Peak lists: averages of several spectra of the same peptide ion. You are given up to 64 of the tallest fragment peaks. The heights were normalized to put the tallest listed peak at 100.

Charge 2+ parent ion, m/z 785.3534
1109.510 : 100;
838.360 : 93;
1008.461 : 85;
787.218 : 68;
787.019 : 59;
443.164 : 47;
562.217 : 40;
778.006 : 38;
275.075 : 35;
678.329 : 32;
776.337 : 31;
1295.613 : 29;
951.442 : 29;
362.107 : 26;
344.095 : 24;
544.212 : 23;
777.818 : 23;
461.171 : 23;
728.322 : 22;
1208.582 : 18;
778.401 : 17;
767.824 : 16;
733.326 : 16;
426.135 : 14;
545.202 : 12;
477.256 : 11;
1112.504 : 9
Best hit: NC(+57.02)SVTGIC(+57.02)NSTTQK
Conf.: 99%
Molecular formula: C60H104N20O25S2 | Calculated monoisotopic mass: 1568.6923 Da | Explained intensity: 72%
Ions assigned:
y4 477.256
y6 +NS 678.329
y7 +C(+57.02) 838.360
y8 +I 951.442
y9 +G 1008.461
y10 +T 1109.510
y11 +V 1208.582
y12 +S 1295.613
y13 2+ +C(+57.02) 728.322
b2 +NC(+57.02) 275.075
b3 +S 362.107
b4 +V 461.171
b5 +T 562.217
b3-H2O 344.095
b4-H2O 443.164
b5-H2O 544.212
b5-NH3 545.202
prec-H2O 2+ 776.337

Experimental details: The sample derives from Zea mays. Precursors were fragmented using CID.